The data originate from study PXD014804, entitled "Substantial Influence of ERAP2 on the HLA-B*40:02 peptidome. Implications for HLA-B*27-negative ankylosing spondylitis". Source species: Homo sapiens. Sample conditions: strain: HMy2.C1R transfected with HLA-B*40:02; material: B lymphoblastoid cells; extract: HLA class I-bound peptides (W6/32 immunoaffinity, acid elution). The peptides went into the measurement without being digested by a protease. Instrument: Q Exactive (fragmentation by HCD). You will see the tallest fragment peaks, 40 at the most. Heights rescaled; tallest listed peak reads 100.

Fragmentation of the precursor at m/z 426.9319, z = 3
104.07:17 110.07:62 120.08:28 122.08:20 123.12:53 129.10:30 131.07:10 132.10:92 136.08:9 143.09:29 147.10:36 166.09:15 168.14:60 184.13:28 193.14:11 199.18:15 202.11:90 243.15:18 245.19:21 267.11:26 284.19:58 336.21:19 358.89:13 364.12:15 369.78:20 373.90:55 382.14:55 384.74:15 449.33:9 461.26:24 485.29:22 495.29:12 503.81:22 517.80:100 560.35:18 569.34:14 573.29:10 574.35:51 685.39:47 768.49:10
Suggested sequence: HEDVKKALLLL
Confidence: confident
Modifications: none | Precursor mass error: +2.5 ppm | Intensity explained: 36% | Bond coverage: 5 of 10 | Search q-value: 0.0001 | Taxon: Homo sapiens
Fragment ions:
- b9^2+, 517.80
- y1, 132.10
- immonium H, 110.07
- b3, 382.14
- b10^2+, 574.35
- b2, 267.11
- b8^2+, 461.26
- y2, 245.19
- b3-H2O, 364.12
- y8^2+, 449.33